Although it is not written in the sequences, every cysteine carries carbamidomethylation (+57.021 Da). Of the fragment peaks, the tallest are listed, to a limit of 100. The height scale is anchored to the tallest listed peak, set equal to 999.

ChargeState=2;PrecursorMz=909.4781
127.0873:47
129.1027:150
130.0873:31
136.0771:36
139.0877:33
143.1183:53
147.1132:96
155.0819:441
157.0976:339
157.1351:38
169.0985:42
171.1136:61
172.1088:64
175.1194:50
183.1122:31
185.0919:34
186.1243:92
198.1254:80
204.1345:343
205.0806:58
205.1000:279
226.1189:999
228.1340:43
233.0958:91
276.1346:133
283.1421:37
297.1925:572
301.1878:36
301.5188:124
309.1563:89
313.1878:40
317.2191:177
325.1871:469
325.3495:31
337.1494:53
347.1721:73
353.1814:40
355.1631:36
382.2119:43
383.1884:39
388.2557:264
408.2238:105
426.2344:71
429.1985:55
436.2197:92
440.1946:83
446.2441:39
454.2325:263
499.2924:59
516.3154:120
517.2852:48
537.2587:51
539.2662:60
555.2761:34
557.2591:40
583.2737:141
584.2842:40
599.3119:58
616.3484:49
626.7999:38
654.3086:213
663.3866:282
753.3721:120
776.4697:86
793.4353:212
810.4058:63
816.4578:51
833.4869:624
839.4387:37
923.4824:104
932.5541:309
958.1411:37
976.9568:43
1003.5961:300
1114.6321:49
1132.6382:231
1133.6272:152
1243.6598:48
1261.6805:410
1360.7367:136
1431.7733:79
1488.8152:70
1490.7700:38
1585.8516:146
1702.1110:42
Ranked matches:
1. TMPGAVEEAVGLFQALGK, 0.99
Modifications: none | Precursor error: +1.3 ppm | Explained intensity: 71% | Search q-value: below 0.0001 | Neutral mass: 1816.942 Da
Peaks accounted for:
internal PG-CO 127.09
y1-H2O 129.10
y1-NH3 130.09
internal AV-CO 143.12
y1 147.11
internal PG 155.08
internal VG 157.10
internal AV 171.11
y2-H2O 186.12
y2 204.13
a2 205.10
internal PGA 226.12
internal GAV 228.13
b2 233.10
internal FQ 276.13
internal QAL 313.19
y3 317.22
internal PGAV 325.19
internal FQA 347.17
y4 388.26
internal AVEE 429.20
b5-H2O 440.19
internal GLFQ 446.24
internal PGAVE 454.23
y5-NH3 499.29
y5 516.32
b6-H2O 539.27
internal PGAVEE 583.27
y6 663.39
y7 776.47
y16++ 793.44
y8-NH3 816.46
y8 833.49
y9 932.55
y10 1003.60
y11-H2O 1114.63
y11 1132.64
y12-H2O 1243.66
y12 1261.68
y15 1488.82
y16 1585.85

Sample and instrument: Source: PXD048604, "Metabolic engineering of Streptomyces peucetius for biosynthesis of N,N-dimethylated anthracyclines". Sample: Streptomyces peucetius subsp. caesius. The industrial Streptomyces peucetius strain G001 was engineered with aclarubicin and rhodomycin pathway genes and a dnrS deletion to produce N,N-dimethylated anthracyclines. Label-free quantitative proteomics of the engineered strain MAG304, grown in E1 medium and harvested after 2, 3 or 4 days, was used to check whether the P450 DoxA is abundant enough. Digestion was done with trypsin. Fragmentation: HCD; instrument: Q Exactive HF.